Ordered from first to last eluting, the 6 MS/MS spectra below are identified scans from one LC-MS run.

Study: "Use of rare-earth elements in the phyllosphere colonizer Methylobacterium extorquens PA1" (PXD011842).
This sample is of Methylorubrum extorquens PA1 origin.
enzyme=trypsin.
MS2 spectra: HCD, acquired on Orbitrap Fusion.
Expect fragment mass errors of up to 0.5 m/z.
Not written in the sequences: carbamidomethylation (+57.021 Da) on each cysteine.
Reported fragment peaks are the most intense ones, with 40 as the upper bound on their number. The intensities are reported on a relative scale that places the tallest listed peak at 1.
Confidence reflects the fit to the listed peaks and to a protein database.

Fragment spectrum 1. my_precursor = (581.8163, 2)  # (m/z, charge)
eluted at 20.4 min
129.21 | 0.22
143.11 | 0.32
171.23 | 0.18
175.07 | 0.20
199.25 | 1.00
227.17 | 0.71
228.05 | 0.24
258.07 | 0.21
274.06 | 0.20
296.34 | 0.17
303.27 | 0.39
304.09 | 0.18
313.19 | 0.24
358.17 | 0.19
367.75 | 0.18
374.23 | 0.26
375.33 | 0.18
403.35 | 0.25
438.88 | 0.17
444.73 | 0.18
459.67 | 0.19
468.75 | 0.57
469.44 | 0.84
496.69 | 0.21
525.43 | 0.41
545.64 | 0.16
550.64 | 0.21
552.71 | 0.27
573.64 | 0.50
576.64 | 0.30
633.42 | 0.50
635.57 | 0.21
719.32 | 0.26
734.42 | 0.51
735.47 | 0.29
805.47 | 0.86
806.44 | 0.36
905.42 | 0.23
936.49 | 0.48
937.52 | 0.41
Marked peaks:
mz,ion
175.07,y1
199.25,a2
227.17,b2
358.17,b3
367.75,y7++
374.23,y3
403.35,y8++
468.75,y9++
525.43,y10++
633.42,y6
734.42,y7
735.47,y7 isotope
805.47,y8
806.44,y8 isotope
936.49,y9
Peptide candidates: {"LLMATGSDKAR": 0.99}
Explained intensity: 50% | Bond coverage: 7 of 10

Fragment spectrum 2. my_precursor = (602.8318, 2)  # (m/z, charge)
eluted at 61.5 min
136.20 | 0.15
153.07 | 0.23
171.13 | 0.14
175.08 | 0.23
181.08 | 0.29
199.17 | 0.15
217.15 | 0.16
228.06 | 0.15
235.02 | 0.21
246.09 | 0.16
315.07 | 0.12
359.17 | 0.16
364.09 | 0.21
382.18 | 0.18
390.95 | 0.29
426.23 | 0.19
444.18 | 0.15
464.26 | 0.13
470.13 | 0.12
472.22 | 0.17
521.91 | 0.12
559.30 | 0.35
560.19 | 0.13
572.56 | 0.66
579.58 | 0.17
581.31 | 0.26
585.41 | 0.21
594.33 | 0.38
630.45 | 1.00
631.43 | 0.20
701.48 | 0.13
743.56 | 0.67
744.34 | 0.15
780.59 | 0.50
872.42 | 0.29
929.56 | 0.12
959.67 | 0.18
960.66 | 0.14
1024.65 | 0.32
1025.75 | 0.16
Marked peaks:
mz,ion
175.08,y1
228.06,b3-H2O or y2-H2O
246.09,b3 or y2
315.07,b4-H2O
359.17,y3
444.18,b5-H2O
472.22,y4
559.30,y5
560.19,y5 isotope
630.45,y6
631.43,y6 isotope
743.56,y7
872.42,y8
959.67,y9 or b10
Peptide candidates: {"SGTSEIASILAR": 0.99}
Explained intensity: 41% | Bond coverage: 7 of 11

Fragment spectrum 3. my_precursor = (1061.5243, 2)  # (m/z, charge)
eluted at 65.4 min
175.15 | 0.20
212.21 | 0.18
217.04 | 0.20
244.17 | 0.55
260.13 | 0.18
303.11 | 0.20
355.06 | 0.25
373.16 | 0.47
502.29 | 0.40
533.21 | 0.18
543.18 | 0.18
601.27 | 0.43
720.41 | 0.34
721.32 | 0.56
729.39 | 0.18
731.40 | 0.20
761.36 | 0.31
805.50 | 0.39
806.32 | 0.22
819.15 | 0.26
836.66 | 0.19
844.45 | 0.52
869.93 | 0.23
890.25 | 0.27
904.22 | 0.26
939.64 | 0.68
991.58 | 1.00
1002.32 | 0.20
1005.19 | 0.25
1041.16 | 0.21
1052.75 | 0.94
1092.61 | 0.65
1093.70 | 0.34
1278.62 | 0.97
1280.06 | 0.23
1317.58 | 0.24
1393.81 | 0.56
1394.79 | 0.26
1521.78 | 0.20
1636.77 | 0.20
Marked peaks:
mz,ion
175.15,y1
217.04,a2
303.11,y3
355.06,b4-H2O
373.16,b4
502.29,y5
601.27,b6 or y6
729.39,b7
731.40,y7-NH3
761.36,y14++ or b14++
805.50,y8
806.32,y8 isotope
819.15,y15++
844.45,b8
904.22,y17++
939.64,y18++
991.58,y10
1005.19,y19++
1052.75,precursor-H2O++
1092.61,y11
1093.70,y11 isotope
1278.62,y12
1317.58,b12
1393.81,y13
1394.79,y13 isotope
1521.78,y14
1636.77,y15
Peptide candidates: {"IMAGIDKDWTGEGFVAQGAR": 0.99}
Explained intensity: 75% | Bond coverage: 14 of 19

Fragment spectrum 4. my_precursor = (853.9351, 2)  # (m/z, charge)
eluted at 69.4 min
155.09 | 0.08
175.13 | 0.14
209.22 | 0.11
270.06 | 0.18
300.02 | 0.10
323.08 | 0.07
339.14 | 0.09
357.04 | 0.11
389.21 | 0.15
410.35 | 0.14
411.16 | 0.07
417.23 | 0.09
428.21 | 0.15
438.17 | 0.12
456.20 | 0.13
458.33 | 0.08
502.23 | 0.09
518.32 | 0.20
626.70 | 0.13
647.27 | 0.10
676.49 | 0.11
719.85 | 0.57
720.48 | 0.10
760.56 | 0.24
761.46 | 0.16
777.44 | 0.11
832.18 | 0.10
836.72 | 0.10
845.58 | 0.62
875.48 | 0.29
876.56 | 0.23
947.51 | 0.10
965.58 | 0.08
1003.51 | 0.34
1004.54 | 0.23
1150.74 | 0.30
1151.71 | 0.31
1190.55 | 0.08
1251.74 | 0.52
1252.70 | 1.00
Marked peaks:
mz,ion
155.09,b2
175.13,y1
270.06,b3
339.14,b4-H2O
357.04,b4
389.21,y3
428.21,a5
438.17,b5-H2O
456.20,b5
502.23,y8++
518.32,y4
647.27,y5
719.85,y12++
760.56,y6
875.48,y7
947.51,b9
1003.51,y8
1004.54,y8 isotope
1150.74,y9
1251.74,y10
Peptide candidates: {"GPDSVTFKDLEELTR": 0.99}
Explained intensity: 52% | Bond coverage: 12 of 14

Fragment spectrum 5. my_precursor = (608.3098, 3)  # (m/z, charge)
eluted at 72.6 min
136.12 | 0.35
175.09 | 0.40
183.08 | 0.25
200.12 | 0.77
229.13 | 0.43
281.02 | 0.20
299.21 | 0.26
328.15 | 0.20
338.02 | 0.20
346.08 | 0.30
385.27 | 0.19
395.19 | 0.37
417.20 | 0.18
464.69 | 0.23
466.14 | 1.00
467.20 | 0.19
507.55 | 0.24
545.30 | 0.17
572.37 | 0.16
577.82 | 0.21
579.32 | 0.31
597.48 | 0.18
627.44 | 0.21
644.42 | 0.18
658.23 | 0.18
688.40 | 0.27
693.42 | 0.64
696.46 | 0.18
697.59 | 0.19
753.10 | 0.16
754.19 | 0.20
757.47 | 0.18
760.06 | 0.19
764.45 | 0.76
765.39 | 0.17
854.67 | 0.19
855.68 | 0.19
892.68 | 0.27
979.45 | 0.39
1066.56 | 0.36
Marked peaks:
mz,ion
136.12,Imm-Y
175.09,y1
183.08,b2-NH3
200.12,b2
299.21,b3
395.19,y3
466.14,y4 or b9++
545.30,b5
579.32,y5
644.42,b6
688.40,y13-H2O++
693.42,y6
697.59,y13++
757.47,b7
764.45,y7
765.39,y7 isotope
979.45,y9
1066.56,y10
Peptide candidates: {"AQVMDVLSSQANLAGYR": 0.99}
Explained intensity: 60% | Bond coverage: 12 of 16

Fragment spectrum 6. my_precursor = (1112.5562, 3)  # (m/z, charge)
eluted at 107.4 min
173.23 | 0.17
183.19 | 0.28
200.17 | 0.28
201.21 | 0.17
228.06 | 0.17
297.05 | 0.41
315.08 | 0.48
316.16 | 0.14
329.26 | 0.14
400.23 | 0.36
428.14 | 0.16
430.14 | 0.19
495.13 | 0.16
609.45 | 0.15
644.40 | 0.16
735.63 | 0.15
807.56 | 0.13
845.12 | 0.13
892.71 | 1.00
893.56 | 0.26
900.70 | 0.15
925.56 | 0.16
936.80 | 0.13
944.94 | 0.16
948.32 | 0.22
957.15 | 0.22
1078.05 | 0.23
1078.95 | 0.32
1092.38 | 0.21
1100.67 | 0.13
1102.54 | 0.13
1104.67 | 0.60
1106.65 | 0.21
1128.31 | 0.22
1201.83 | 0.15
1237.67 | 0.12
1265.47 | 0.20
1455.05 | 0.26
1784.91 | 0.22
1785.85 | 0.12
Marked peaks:
mz,ion
173.23,a2
183.19,b2-H2O
297.05,b3-H2O
315.08,b3
400.23,a4
428.14,b4
609.45,y10++
644.40,b6
807.56,b7
845.12,b16-H2O++
892.71,y16++
936.80,y25+++
957.15,y17++
1078.05,y19++
1104.67,y9
1106.65,precursor-H2O+++
1265.47,y23++
1455.05,y26++
Peptide candidates: {"VTNITDYGAFVELEPGIEGLIHVSEMSWTK": 0.90}
Explained intensity: 57% | Bond coverage: 10 of 29